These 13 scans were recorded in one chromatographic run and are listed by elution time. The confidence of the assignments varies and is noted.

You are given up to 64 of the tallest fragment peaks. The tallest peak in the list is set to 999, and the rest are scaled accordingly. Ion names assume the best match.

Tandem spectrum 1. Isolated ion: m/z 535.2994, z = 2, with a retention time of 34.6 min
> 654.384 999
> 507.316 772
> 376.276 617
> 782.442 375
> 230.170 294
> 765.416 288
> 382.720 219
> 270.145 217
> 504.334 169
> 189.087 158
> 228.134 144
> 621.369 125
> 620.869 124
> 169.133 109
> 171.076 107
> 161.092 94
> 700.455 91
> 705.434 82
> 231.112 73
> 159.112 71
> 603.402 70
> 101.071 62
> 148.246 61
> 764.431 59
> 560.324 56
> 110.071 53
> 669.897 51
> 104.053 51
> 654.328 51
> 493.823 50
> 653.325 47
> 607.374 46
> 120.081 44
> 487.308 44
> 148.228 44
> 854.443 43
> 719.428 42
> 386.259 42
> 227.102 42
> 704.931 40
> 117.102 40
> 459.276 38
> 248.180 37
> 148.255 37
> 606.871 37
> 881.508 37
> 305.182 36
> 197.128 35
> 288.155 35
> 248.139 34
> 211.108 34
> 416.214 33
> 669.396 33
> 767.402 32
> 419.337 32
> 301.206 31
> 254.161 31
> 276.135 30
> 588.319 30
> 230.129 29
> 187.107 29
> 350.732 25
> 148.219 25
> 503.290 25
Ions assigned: -
Hits: none found
Measured neutral mass: 1068.584 Da

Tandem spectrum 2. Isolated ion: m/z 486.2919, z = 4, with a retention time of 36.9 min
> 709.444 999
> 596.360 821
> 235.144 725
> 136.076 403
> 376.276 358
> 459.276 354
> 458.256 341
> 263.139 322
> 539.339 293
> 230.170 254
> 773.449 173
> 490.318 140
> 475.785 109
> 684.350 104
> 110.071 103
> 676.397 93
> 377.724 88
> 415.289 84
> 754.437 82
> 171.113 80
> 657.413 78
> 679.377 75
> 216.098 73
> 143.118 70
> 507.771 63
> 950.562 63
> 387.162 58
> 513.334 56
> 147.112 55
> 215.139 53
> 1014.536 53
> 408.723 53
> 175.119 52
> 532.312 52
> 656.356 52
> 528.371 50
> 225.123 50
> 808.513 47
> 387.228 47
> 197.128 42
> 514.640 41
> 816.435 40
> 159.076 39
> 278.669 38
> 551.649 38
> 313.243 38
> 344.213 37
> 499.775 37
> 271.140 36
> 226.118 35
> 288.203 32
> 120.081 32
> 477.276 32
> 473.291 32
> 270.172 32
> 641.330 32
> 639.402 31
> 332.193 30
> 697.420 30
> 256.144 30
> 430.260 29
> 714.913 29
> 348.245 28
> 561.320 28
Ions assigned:
376.276: y1
513.334: y2
697.420: y4
754.437: y5
377.724: y5(2+)
950.562: y7
475.785: y7(2+)
596.360: y9(2+)
430.260: y10(3+)
459.276: b2
110.071: imm(H)
230.170: intact tag
Hits:
1. (tmt)-TQPPPQLPVGPSHK(tmt) at M+1 | 90%
Measured neutral mass: 1941.138 Da (M+1 peak)
Order not fixed by the main ion series: T1-Q2, Q6-L7, P8-V9, P11-S12

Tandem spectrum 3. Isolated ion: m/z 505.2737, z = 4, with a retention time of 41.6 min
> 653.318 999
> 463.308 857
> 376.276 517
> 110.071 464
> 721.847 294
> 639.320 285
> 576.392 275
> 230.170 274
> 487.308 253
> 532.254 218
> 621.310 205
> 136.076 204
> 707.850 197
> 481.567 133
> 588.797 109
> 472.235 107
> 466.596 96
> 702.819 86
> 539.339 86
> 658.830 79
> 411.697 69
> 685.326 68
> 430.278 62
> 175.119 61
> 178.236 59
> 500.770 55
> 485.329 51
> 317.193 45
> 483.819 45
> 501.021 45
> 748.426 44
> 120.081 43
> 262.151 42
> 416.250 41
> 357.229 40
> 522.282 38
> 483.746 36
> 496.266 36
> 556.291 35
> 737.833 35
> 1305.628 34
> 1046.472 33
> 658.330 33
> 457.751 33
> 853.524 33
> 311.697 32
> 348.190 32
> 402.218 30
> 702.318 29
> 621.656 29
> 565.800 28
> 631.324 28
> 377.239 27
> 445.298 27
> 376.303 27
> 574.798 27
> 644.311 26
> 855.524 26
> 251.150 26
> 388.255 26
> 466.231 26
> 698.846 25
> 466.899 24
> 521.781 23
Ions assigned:
376.276: y1
463.308: y2
576.392: y3
357.229: y4(2+)
466.596: y10(3+)
377.239: b1
621.310: b3
532.254: b7(2+)
588.797: b8(2+)
1305.628: b9
653.318: b9(2+)
721.847: b10(2+)
481.567: b10(3+)
445.298: y2-18
466.231: b6-17(2+)
1046.472: b7-17
644.311: b9-18(2+)
500.770: precursor-18(4+)
501.021: precursor-17(4+)
251.150: int(HL)
110.071: imm(H)
120.081: imm(F)
230.170: intact tag
Hits:
1. (tmt)-FEDGNRN(deam)LEHLSK(tmt) | 65%
2. (tmt)-FEDGN(deam)RNLEHLSK(tmt) | 35%
The site of the modification is ambiguous.
Measured neutral mass: 2017.066 Da

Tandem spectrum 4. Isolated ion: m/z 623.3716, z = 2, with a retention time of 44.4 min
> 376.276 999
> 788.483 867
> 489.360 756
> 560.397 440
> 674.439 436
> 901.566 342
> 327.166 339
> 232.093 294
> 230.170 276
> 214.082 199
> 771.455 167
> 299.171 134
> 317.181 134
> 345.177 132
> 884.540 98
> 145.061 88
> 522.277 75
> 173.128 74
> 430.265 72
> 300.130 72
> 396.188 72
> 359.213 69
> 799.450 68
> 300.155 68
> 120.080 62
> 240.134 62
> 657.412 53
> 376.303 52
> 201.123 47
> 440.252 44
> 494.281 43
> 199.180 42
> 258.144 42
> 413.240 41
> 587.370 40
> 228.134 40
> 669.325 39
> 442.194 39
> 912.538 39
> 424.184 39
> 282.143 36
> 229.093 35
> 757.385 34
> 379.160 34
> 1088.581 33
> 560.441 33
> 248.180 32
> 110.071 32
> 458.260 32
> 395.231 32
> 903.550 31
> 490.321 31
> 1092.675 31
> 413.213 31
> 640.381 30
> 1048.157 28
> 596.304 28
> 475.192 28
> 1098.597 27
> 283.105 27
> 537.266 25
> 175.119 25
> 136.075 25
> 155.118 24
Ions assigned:
376.276: y1
489.360: y2
560.397: y3
674.439: y4
788.483: y5
901.566: y6
145.061: b2
232.093: b3
345.177: b4
458.260: b5
757.385: b8
657.412: y4-17
771.455: y5-17
884.540: y6-17
214.082: b3-18
327.166: b4-18
440.252: b5-18
669.325: b7-17
317.181: a4
430.265: a5
173.128: int(SL-28)
201.123: int(SL)
228.134: int(LN)
229.093: int(NN)
240.134: int(GSL-18)
258.144: int(GSL)
299.171: int(NAI)
300.130: int(NNA)
413.213: int(LNNA)
230.170: intact tag
Hits:
1. SGSLLNNAIK(tmt) | 99%
Measured neutral mass: 1244.729 Da
Order not fixed by the main ion series: S1-G2

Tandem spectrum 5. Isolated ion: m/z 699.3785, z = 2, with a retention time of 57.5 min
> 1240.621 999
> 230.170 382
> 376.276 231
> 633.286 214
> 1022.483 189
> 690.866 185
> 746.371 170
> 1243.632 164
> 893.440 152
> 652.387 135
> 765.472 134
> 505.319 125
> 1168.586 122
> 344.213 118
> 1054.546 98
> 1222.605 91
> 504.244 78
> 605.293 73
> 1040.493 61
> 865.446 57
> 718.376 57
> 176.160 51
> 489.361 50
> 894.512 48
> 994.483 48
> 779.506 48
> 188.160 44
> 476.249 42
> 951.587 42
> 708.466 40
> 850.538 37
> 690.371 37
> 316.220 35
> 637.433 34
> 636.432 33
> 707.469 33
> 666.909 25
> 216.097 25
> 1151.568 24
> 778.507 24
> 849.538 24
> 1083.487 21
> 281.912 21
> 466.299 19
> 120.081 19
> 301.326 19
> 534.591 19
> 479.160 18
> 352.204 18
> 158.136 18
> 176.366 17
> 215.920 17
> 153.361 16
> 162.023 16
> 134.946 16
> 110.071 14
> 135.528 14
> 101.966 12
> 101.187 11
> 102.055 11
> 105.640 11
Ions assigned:
376.276: y1
505.319: y2
652.387: y3
765.472: y4
894.512: y5
1054.546: y6
344.213: b1
504.244: b2
633.286: b3
746.371: b4
893.440: b5
1022.483: b6
316.220: a1
476.249: a2
605.293: a3
718.376: a4
865.446: a5
994.483: a6
690.371: precursor-18(2+)
690.866: precursor-17(2+)
102.055: imm(E)
120.081: imm(F)
230.170: intact tag
Hits:
1. (tmt)-NC(cam)ELFEK(tmt) | 99%
Measured neutral mass: 1396.742 Da
Order not fixed by the main ion series: none

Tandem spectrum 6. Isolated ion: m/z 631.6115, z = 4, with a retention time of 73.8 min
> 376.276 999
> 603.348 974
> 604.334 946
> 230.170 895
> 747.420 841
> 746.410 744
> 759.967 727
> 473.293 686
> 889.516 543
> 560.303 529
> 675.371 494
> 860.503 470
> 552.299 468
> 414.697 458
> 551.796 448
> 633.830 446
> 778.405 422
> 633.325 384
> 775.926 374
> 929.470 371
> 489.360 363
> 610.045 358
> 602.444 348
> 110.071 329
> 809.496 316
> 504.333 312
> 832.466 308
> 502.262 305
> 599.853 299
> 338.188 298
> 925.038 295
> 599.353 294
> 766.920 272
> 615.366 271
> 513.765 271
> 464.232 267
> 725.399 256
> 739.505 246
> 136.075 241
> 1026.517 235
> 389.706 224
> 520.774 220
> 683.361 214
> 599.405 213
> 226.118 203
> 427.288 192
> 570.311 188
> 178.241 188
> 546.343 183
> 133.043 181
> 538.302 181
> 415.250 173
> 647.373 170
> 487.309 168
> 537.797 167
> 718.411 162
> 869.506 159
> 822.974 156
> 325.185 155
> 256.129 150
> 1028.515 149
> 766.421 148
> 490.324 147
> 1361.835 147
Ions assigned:
376.276: y1
504.333: y2
747.420: y4
860.503: y5
759.967: y9(2+)
809.496: y10(2+)
889.516: y11(2+)
925.038: y12(2+)
473.293: b2
604.334: b3
675.371: b4
338.188: b4(2+)
746.410: b5
725.399: b9(2+)
775.926: b10(2+)
832.466: b11(2+)
487.309: y2-17
615.366: y3-17
766.920: b10-18(2+)
647.373: a4
718.411: a5
546.343: int(SK(tmt)T)
133.043: imm(C(cam))
230.170: intact tag
Hits:
1. K(tmt)DMAAC(cam)VSK(tmt)TLLDQQK(tmt) | 99%
Measured neutral mass: 2522.417 Da
Order not fixed by the main ion series: K1-D2, S8-K9, D13-Q14

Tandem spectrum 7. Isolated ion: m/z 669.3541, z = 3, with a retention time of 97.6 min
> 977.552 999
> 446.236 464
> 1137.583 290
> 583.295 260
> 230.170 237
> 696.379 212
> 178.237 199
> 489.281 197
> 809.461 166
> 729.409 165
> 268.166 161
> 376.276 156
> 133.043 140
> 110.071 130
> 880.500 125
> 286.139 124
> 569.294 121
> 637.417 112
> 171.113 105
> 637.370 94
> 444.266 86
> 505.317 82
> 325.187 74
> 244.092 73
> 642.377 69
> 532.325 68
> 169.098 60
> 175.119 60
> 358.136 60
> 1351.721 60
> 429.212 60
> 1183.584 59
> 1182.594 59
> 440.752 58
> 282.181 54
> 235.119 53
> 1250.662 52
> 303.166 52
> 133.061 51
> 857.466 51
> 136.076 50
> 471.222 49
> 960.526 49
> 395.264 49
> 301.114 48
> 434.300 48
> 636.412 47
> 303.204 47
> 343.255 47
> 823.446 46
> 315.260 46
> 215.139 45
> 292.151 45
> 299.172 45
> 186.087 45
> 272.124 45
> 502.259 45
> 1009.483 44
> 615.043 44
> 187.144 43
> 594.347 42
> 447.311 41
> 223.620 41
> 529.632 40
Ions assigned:
175.119: y1
446.236: y4
223.620: y4(2+)
583.295: y5
292.151: y5(2+)
696.379: y6
809.461: y7
880.500: y8
440.752: y8(2+)
977.552: y9
489.281: y9(2+)
1137.583: y10
569.294: y10(2+)
1250.662: y11
1351.721: y12
171.113: b2
286.139: b3
471.222: b5
429.212: y4-17
960.526: y9-17
169.098: int(PA)
186.087: int(QG)
187.144: int(TL-28)
215.139: int(TL)
235.119: int(HP)
244.092: int(DQ)
272.124: int(PSS)
282.181: int(PAL)
299.172: int(QGI)
301.114: int(GDQ)
358.136: int(GDQG)
395.264: int(PALL)
532.325: int(PALLH)
110.071: imm(H)
133.043: imm(C(cam))
Hits:
1. LGDQGIATLC(cam)PALLHPSSR | 99%
Measured neutral mass: 2005.040 Da
Order not fixed by the main ion series: L1-G2, Q4-G5, I6-A7, P16-S18

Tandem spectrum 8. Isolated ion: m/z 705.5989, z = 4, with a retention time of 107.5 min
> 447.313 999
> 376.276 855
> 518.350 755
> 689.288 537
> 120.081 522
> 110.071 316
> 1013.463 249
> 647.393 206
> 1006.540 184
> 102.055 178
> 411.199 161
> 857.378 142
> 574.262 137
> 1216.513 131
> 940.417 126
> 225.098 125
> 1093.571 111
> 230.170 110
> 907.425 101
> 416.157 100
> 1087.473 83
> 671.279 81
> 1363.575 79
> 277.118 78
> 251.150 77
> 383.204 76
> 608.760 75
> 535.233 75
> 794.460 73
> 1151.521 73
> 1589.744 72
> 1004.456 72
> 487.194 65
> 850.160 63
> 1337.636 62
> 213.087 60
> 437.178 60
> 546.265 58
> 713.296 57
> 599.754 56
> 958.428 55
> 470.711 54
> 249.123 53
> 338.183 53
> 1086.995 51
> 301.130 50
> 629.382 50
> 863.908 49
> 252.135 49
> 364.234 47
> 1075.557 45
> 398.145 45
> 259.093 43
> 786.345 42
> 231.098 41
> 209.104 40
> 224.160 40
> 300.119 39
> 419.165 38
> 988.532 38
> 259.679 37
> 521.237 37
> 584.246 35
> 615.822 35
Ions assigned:
376.276: y1
447.313: y2
224.160: y2(2+)
518.350: y3
259.679: y3(2+)
647.393: y4
794.460: y5
1006.540: y7
1093.571: y8
615.822: y9(2+)
411.199: b4
574.262: b5
689.288: b6
786.345: b7
857.378: b8
958.428: b9
1087.473: b10
1216.513: b11
608.760: b11(2+)
1363.575: b12
1589.744: b14
863.908: b15(2+)
907.425: b16(2+)
1013.463: b18(2+)
1086.995: b19(2+)
1151.521: b20(2+)
629.382: y4-18
988.532: y7-18
1075.557: y8-18
671.279: b6-18
940.417: b9-18
470.711: b9-18(2+)
535.233: b10-18(2+)
599.754: b11-18(2+)
1004.456: b18-18(2+)
383.204: a4
546.265: a5
209.104: int(AH)
213.087: int(DP)
225.098: int(HS)
231.098: int(TE)
249.123: int(EF-28)
251.150: int(LH)
259.093: int(EE)
277.118: int(EF)
300.119: int(SPD)
301.130: int(HY)
338.183: int(LHS)
364.234: int(ILH)
416.157: int(HYD)
437.178: int(HSPD)
487.194: int(AHYD)
102.055: imm(E)
110.071: imm(H)
120.081: imm(F)
230.170: intact tag
Hits:
1. TTAHYDPATEEFILHSPDFEAAK(tmt) | 99%
Measured neutral mass: 2818.366 Da
Order not fixed by the main ion series: T1-H4, P17-D18

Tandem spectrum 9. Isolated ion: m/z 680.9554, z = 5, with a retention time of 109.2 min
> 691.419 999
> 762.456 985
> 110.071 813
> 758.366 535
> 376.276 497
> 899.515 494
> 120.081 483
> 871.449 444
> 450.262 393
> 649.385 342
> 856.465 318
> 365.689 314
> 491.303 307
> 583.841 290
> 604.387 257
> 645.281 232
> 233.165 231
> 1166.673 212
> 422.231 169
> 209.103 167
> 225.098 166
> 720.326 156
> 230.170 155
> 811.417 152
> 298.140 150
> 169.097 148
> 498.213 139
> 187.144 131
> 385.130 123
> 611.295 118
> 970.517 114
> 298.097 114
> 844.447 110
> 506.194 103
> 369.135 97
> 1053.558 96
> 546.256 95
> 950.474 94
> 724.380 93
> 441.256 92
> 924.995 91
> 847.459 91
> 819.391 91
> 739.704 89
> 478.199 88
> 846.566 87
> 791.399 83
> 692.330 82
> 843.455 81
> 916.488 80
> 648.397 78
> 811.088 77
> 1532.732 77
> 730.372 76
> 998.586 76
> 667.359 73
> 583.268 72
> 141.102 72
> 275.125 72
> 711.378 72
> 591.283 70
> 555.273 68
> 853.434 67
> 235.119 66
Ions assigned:
376.276: y1
491.303: y2
604.387: y3
691.419: y4
762.456: y5
899.515: y6
450.262: y6(2+)
998.586: y7
1166.673: y9
583.841: y9(2+)
856.465: y14(2+)
924.995: y15(2+)
739.704: y18(3+)
811.088: y20(3+)
645.281: b5
758.366: b6
871.449: b7
970.517: b8
441.256: y6-18(2+)
847.459: y14-18(2+)
916.488: y15-17(2+)
853.434: b7-18
1053.558: b9-18
233.165: a2
730.372: a6
843.455: a7
141.102: int(PA-28)
169.097: int(PA)
209.103: int(HA)
225.098: int(SH)
235.119: int(HP)
275.125: int(HH)
298.097: int(HC(cam))
298.140: int(PAE)
369.135: int(AC(cam)H)
385.130: int(SHC(cam))
498.213: int(LSHC(cam))
506.194: int(AC(cam)HH)
546.256: int(PAEFT)
110.071: imm(H)
120.081: imm(F)
230.170: intact tag
811.417: y20(3+) iso1
Hits:
1. FLSHC(cam)LLVTLAC(cam)HHPAEFTPAVHASLDK(tmt) | 99%
Measured neutral mass: 3399.741 Da
Order not fixed by the main ion series: F1-C5, T9-L10, A11-H13, P15-T19, P20-A21

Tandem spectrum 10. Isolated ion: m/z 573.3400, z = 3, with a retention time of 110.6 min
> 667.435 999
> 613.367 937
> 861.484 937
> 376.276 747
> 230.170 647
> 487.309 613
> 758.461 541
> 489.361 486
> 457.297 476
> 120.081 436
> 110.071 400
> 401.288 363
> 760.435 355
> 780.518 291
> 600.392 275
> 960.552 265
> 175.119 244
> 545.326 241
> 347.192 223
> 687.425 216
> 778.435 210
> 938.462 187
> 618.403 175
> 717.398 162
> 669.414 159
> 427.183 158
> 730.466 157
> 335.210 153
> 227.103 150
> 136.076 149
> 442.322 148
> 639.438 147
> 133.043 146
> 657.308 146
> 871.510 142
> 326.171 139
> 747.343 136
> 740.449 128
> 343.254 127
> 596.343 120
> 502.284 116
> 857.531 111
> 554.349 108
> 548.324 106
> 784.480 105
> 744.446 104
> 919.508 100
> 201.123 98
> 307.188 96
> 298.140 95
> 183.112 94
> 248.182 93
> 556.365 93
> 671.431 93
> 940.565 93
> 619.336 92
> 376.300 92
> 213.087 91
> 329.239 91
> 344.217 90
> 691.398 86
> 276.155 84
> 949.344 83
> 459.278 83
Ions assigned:
175.119: y1
401.288: y3
613.367: y5
307.188: y5(2+)
760.435: y6
861.484: y7
960.552: y8
487.309: b2
600.392: b3
687.425: b4
344.217: b4(2+)
758.461: b5
857.531: b6
596.343: y5-17
669.414: b4-18
335.210: b4-18(2+)
740.449: b5-18
940.565: b7-18
730.466: a5
183.112: int(LS-18)
201.123: int(LS)
213.087: int(PD)
326.171: int(PDI)
120.081: imm(F)
230.170: intact tag
Hits:
1. K(tmt)ELSAVTFPDIIR | 99%
Measured neutral mass: 1716.998 Da
Order not fixed by the main ion series: K1-E2, P9-D10

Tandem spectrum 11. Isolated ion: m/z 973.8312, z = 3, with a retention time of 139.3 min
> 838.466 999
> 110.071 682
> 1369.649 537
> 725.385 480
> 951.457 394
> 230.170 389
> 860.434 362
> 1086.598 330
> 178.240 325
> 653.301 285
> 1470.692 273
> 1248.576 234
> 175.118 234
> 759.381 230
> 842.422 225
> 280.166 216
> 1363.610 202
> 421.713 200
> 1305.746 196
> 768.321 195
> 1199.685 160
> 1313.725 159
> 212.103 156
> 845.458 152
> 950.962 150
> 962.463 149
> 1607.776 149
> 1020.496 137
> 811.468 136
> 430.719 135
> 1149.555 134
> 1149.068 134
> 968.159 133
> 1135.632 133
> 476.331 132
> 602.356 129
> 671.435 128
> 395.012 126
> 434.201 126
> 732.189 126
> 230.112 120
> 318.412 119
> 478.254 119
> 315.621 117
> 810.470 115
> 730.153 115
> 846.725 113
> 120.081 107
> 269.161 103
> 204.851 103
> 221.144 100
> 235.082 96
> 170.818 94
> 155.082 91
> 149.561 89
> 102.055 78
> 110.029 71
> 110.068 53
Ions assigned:
175.118: y1
434.201: y4
962.463: y8
1248.576: y11
1363.610: y12
725.385: b5
838.466: b6
1135.632: b9
1305.746: b11
810.470: a6
110.071: imm(H)
120.081: imm(F)
230.170: intact tag
811.468: a6 iso1
Hits:
1. (tmt)-YGAFGLPVTVAHLDGQTHMLFGSDR at M+1 | 90%
Measured neutral mass: 2918.472 Da (M+1 peak)
Order not fixed by the main ion series: Y1-G5, P7-T9, V10-A11, H12-L13, G15-T17, H18-F21, G22-D24

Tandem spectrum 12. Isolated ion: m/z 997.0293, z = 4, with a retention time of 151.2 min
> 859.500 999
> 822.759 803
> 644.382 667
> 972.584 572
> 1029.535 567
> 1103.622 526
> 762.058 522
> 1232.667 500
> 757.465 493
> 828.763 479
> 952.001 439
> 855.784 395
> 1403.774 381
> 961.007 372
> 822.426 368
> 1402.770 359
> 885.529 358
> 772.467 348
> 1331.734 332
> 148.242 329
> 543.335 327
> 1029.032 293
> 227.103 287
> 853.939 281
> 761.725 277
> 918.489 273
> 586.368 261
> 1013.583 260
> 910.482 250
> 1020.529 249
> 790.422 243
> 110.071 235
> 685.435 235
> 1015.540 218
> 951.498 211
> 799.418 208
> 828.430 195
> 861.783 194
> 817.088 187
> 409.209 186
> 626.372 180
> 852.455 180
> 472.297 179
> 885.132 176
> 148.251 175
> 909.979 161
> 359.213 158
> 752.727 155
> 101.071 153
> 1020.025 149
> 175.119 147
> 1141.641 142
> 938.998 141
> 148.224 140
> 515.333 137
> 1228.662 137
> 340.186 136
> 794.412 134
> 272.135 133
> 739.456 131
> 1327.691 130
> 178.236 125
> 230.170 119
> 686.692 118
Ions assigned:
175.119: y1
515.333: y4
586.368: y5
685.435: y6
772.467: y7
859.500: y8
972.584: y9
1103.622: y10
1232.667: y11
1331.734: y12
1402.770: y13
359.213: b1
472.297: b2
543.335: b3
644.382: b4
757.465: b5
885.529: b6
1013.583: b7
1141.641: b8
1228.662: b9
853.939: b13(2+)
910.482: b14(2+)
961.007: b15(2+)
1029.535: b16(2+)
686.692: b16(3+)
762.058: b18(3+)
828.763: b20(3+)
861.783: b21(3+)
1327.691: b22(2+)
918.489: b23(3+)
272.135: y2-17
626.372: b4-18
739.456: b5-18
952.001: b15-18(2+)
1020.529: b16-18(2+)
227.103: int(PE)
340.186: int(PEL)
101.071: imm(Q)
110.071: imm(H)
230.170: intact tag
1403.774: y13 iso1
Hits:
1. (tmt)-ELATLQQQSPEHN(deam)LTHPELSVAVEMLSSVALINR | 85%
Measured neutral mass: 3984.088 Da
Order not fixed by the main ion series: P10-N13, P17-E18, L19-S20, L31-N33

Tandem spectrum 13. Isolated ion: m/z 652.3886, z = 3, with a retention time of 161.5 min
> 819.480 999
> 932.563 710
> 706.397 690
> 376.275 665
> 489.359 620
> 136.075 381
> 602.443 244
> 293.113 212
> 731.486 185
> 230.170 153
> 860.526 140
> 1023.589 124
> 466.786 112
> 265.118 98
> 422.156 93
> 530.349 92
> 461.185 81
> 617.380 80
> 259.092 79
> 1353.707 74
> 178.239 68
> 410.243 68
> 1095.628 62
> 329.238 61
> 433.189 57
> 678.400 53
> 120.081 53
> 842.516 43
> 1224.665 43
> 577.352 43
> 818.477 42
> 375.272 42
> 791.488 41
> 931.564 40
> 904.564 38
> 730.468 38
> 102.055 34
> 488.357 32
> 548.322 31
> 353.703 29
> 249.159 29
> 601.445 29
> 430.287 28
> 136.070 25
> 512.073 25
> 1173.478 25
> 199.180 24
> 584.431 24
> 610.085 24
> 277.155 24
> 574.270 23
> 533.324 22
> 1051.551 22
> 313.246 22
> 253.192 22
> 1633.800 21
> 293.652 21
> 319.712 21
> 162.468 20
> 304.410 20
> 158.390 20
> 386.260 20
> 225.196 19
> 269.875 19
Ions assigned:
376.275: y1
489.359: y2
602.443: y3
731.486: y4
860.526: y5
1023.589: y6
329.238: b1
430.287: b2
577.352: b3
706.397: b4
819.480: b5
932.563: b6
1095.628: b7
1224.665: b8
1353.707: b9
584.431: y3-18
842.516: y5-18
678.400: a4
791.488: a5
904.564: a6
249.159: int(LY-28)
259.092: int(EE)
265.118: int(YE-28)
277.155: int(LY)
293.113: int(YE)
422.156: int(YEE)
102.055: imm(E)
120.081: imm(F)
136.075: imm(Y)
230.170: intact tag
Hits:
1. (tmt)-VTFELLYEELLK(tmt) | 75%
Measured neutral mass: 1954.144 Da

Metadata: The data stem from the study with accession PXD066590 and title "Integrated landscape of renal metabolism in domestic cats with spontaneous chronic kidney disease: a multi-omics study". The origin of the sample is Felis catus. Recorded for this sample: material: kidney medulla. Digest: trypsin. Instrument: Orbitrap Fusion Lumos.